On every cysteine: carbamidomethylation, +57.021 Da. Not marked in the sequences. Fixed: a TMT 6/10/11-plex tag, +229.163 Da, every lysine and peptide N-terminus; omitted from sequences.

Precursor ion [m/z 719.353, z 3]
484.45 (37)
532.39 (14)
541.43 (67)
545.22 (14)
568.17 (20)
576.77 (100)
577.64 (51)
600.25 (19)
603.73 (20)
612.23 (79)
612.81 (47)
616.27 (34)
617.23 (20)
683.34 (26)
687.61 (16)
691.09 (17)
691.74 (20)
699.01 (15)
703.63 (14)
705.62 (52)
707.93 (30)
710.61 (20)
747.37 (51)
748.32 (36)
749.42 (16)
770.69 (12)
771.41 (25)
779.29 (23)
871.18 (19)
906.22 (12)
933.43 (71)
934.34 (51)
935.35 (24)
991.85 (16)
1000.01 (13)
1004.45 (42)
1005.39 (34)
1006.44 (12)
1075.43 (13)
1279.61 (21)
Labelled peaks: y4 545.22 | y5 +A 616.27 | y6 +M 747.37 | y7 +W 933.43 | y8 +A 1004.45 | y9 +A 1075.43 | y13^2 779.29 | b3 +LQE 600.25 | b6^2 +DHD 484.45 | b7^2 +N 541.43 | b8^2 +A 576.77 | b9^2 +A 612.23 | b10^2 +W 705.62 | b13^2 +MAE 871.18 | b15^2 +QL 991.85 | y7 13C 934.34 | y8 13C 1005.39
Interpretation: LQEDHDNAAWMAEQLR, very strong
Modifications: only the fixed ones; Elemental formula: C89[13C]4H143N26[15N]O30S; Theoretical neutral mass: 2155.0319 Da; Explained intensity: 59%; Backbone bonds with an ion: 10 of 15; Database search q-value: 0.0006; Protein: Low specificity L-threonine aldolase (ltaE, P58319); Location: 249-264; Taxon: Escherichia coli; Neutral mass: 2155.037 Da; Order not shown by the fragments: L1-E3, D4-D6, Q14-L15

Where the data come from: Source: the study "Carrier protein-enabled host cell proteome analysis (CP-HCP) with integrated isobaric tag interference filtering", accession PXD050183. Taxon: Escherichia coli. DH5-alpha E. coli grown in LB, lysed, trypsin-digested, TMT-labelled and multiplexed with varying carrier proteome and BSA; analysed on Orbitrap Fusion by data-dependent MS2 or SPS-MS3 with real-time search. Sample conditions: strain: DH5-alpha; material: cell lysate digest; medium: LB broth. The peptides come from proteins digested with trypsin. Acquisition details: instrument Orbitrap Fusion, fragmentation CID. Expect fragment mass errors of up to 0.5 m/z.